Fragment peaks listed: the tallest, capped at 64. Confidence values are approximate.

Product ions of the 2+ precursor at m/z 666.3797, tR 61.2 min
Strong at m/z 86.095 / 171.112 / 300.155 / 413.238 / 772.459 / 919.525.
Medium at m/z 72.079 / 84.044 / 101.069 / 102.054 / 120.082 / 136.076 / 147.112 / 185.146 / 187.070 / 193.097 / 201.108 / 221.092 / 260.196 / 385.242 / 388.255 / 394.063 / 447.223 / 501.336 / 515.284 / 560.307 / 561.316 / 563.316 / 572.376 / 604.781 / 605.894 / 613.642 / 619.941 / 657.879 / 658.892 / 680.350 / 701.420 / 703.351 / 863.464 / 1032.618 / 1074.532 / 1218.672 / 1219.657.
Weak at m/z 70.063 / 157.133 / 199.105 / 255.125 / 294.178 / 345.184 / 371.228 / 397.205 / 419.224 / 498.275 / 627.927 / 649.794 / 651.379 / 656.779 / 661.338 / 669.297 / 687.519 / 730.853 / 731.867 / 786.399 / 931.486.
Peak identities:
300.155 b3
86.095 immonium L/I
919.525 y8
772.459 y7
171.112 b2
413.238 b4
701.420 y6
120.082 immonium F
447.223 int(GELF)
260.196 y2
102.054 immonium E
187.070 int(GE)
572.376 y5
501.336 y4
147.112 y1
385.242 a4
1032.618 y9
560.307 b5
84.044 immonium E-H2O
388.255 y3
1218.672 y11
371.228 y3-NH3
Leading candidate: LGELFAEALQIK [99%]
Mods: none
Formula: C62H102N14O18
Monoisotopic mass: 1330.7497 Da
Share of listed intensity explained: 60%
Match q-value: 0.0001
Taxon: Pseudomonas taiwanensis
Neutral mass: 1330.745 Da
Order taken from the database: none

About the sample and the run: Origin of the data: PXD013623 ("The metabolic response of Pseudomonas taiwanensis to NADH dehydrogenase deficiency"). Origin (species): Pseudomonas taiwanensis. The study tests whether the three respiratory-chain NADH dehydrogenases of the obligate aerobe Pseudomonas taiwanensis are essential, and how knocking out their genes affects physiology and metabolism. Proteomes of wild type and knockout strains were sampled at early, mid and late exponential growth. Protein cleavage by trypsin. Spectrometer: 6550 iFunnel Q-TOF LC/MS.